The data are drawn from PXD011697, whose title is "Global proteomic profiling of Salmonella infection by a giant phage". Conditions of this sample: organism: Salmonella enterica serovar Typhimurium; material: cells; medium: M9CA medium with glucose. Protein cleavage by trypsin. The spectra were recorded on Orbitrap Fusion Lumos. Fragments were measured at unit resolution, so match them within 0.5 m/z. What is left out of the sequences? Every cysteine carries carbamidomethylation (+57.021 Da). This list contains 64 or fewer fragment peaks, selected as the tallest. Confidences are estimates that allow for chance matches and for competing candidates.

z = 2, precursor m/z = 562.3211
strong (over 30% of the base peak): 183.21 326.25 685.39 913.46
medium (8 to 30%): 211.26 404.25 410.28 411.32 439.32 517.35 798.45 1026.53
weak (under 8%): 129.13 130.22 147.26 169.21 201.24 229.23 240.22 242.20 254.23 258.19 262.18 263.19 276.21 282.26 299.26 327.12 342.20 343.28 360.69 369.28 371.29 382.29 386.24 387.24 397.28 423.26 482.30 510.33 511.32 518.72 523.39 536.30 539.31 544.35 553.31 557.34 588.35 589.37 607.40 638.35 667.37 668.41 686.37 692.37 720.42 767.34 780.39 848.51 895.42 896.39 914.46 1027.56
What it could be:
1. PLDLPALQEK [high, 99%]
Calculated monoisotopic mass: 1122.6285 Da | Precursor mass error: -0.7 ppm | Bond coverage: 9 of 9 | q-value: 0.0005 | Measured neutral mass: 1122.628 Da
Peaks accounted for: 129.13 [y1-18], 147.26 [y1], 183.21 [a2], 211.26 [b2], 258.19 [y2-18], 276.21 [y2], 326.25 [b3], 343.28 [y6^2+], 386.24 [y3-18], 387.24 [y3-17], 404.25 [y3], 411.32 [a4], 439.32 [b4], 517.35 [y4], 588.35 [y5], 607.40 [b6], 667.37 [y6-18], 685.39 [y6], 686.37 [y6 13C], 798.45 [y7], 913.46 [y8], 914.46 [y8 13C], 1026.53 [y9], 1027.56 [y9 13C]